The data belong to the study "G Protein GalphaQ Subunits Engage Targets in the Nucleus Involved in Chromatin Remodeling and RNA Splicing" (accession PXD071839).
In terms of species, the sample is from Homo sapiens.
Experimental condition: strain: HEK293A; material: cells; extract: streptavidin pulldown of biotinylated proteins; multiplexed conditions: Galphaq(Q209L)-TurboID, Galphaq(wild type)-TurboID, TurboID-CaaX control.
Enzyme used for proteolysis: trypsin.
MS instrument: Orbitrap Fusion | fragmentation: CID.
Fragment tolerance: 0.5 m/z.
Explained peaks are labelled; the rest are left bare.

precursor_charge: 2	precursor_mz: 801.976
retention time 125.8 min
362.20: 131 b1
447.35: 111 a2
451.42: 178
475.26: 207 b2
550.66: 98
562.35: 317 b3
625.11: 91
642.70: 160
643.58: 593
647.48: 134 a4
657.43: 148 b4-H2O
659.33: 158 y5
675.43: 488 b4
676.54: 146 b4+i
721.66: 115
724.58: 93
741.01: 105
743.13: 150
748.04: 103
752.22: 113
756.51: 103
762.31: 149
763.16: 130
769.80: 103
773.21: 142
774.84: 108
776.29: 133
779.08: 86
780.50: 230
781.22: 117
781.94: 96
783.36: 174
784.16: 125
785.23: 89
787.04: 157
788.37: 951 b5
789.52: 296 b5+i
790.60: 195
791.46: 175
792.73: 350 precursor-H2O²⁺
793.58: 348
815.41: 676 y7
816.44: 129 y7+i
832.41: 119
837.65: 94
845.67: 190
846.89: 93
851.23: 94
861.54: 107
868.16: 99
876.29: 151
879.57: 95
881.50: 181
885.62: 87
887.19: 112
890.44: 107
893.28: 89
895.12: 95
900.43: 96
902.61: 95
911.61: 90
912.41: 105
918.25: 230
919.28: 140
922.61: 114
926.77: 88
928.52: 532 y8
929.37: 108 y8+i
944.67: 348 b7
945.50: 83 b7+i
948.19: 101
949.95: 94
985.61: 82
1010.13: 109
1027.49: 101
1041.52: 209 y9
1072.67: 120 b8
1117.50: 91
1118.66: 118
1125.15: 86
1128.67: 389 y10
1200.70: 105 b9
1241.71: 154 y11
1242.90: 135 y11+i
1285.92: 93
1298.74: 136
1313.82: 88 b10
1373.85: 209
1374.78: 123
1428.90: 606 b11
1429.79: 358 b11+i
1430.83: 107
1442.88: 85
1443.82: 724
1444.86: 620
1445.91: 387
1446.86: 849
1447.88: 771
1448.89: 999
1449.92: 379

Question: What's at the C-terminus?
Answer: Arginine, R.

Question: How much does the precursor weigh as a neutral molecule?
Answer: Neutral mass: 1601.937 Da; formula: (m/z − 1.00728) × 2.

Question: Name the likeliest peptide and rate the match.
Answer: [+304.2071]-GLSIIGVQQIDR
How sure: 0.99

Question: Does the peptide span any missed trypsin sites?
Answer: No.